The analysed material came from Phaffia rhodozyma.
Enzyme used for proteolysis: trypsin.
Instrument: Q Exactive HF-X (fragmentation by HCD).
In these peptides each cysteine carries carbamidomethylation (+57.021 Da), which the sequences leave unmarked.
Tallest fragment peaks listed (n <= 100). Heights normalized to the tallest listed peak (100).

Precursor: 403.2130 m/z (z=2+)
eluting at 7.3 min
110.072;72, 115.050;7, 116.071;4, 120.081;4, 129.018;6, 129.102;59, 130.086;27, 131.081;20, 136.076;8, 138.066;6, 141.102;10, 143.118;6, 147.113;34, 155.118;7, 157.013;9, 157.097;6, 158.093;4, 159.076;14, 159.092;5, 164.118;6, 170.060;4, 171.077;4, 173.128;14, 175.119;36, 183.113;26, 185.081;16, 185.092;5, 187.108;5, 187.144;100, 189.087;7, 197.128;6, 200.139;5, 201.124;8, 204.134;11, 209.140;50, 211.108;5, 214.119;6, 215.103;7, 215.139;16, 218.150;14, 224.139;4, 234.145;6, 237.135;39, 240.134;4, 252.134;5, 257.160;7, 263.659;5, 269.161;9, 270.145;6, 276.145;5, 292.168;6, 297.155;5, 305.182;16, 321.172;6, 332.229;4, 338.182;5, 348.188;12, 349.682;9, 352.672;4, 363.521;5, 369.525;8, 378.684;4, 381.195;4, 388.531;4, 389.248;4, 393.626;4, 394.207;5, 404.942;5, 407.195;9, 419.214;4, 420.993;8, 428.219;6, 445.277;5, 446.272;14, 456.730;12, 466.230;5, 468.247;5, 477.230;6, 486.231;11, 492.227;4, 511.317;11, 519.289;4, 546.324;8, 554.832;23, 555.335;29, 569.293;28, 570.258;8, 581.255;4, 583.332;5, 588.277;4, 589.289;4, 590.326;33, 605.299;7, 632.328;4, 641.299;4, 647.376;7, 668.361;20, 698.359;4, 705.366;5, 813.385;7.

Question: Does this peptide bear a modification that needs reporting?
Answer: No, there is none to report.

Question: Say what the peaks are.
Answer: imm H (110.072), y1-H2O (129.102), y1-NH3 (130.086), imm Y (136.076), y1 (147.113), y2-H2O (200.139), y2-NH3 (201.124), a2 (209.140), y2 (218.150), b2 (237.135), y5-H2O++ (276.145), y3 (305.182), b3 (338.182), prec-H2O++ (394.207), y4 (468.247), y5 (569.293), b5 (588.277), b6-H2O (641.299), y6 (668.361)

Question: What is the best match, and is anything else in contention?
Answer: HVTYSAK (firm, 99%)

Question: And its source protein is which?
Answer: Fatty acid-2 hydroxylase (A0A0F7SLC0), residues 150 to 156.